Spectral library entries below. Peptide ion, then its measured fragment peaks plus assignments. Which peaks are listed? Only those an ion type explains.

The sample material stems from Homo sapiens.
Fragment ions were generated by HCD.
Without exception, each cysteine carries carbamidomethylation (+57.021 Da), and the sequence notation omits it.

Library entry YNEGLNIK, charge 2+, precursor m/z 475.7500
(129.103 213) "y1-H2O", (130.087 88) "y1-NH3", (136.076 1000) "immonium Y", (143.119 29) "internal GL-CO", (147.113 141) "y1"
(171.114 13) "internal GL", (200.140 40) "internal LN-CO", (228.135 46) "internal LN", (244.093 41) "internal NE", (244.167 25) "y4++"
(250.119 46) "a2", (260.198 69) "y2", (261.088 117) "b2-NH3", (278.114 152) "b2", (285.156 55) "internal GLN"
(357.215 52) "y3-NH3", (374.241 127) "y3", (379.162 20) "a3", (390.132 21) "b3-NH3", (414.199 42) "internal NEGL"
(447.153 27) "b4-NH3", (487.326 64) "y4", (544.347 257) "y5", (655.379 75) "y6-H2O", (673.390 339) "y6"
(770.409 182) "y7-NH3", (787.434 334) "y7"
Certainty: firm

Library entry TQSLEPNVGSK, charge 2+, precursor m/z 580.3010
(101.071 191) "immonium Q", (102.055 140) "immonium E", (129.102 500) "y1-H2O", (130.086 266) "y1-NH3", (147.113 386) "y1"
(157.097 91) "internal VG", (173.129 121) "internal SL-CO", (201.123 142) "internal SL", (202.119 90) "a2", (212.103 315) "b2-H2O"
(213.087 107) "b2-NH3", (216.097 94) "internal QS", (230.113 785) "b2", (234.144 100) "y2", (291.166 243) "y3"
(299.135 176) "b3-H2O", (311.171 212) "internal PNV", (317.146 164) "b3", (372.224 241) "y4-H2O", (390.233 208) "y4"
(504.272 73) "y5", (584.306 72) "y6-NH3", (601.330 1000) "y6", (712.366 140) "y7-H2O", (730.371 226) "y7"
(843.454 107) "y8", (930.490 566) "y9", (1041.510 66) "y10-NH3"
Certainty: firm

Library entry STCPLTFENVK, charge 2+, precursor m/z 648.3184
(120.081 71) "immonium F", (129.102 81) "y1-H2O", (130.086 43) "y1-NH3", (133.043 1000) "immonium C(cam)", (147.113 121) "y1"
(161.092 113) "a2", (171.076 112) "b2-H2O", (183.149 63) "internal PL-CO", (189.087 85) "b2", (211.144 46) "internal PL"
(246.181 25) "y2", (294.181 36) "internal PLT-H2O", (312.191 38) "internal PLT", (331.107 304) "b3-H2O", (349.117 56) "b3"
(360.224 91) "y3", (371.173 87) "internal CPL", (391.158 23) "internal FEN", (465.258 35) "y8-H2O++", (474.263 128) "y8++"
(489.266 81) "y4", (492.208 26) "internal TFEN", (545.272 108) "y9-H2O++", (554.278 210) "y9++", (588.303 36) "internal PLTFE"
(636.334 145) "y5", (702.343 60) "internal PLTFEN", (737.381 277) "y6", (850.467 125) "y7", (929.508 35) "y8-H2O"
(930.494 37) "y8-NH3", (947.519 835) "y8", (1107.550 101) "y9"
Certainty: firm